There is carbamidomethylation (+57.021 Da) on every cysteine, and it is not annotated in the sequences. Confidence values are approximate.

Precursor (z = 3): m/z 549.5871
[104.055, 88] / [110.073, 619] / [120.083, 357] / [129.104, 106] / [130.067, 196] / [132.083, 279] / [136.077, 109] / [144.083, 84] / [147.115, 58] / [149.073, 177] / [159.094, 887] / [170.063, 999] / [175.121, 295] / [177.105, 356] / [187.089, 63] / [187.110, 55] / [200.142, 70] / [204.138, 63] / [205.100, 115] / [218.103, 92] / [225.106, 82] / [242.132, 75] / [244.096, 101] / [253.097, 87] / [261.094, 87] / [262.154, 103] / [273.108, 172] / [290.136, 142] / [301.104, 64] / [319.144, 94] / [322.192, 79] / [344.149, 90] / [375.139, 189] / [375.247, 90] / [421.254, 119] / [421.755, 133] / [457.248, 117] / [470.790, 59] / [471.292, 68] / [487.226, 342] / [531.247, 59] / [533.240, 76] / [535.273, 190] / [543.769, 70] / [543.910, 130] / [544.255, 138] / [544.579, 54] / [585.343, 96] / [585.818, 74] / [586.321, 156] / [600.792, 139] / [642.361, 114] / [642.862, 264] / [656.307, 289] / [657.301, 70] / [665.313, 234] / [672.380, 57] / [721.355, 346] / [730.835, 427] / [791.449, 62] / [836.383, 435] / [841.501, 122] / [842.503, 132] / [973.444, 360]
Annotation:
imm(M): 104.055
imm(H): 110.073
imm(W): 159.094
y1: 175.121
internal EN: 244.096
internal HD: 253.097
internal ME: 261.094
y2: 262.154
a2: 290.136
internal MEN: 375.139
y7++: 487.226
y4: 535.273
y8++: 543.769
precursor-NH3+++: 543.910
y9++: 600.792
y10-H2O++: 656.307
y10++: 665.313
y5: 721.355
y11++: 730.835
y6: 836.383
y7: 973.444
Peptide call: WMENIHDWCISR
Confidence in the match: very strong
Mods: only the fixed ones; Precursor error: +16.1 ppm; Source protein: Valine--tRNA ligase (valS, A0A291C1F8); Organism: Brochothrix thermosphacta; Order taken from the database: C9-I10

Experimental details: Digestion of the proteins employed trypsin. Fragmentation by HCD; spectra measured on Q Exactive HF-X.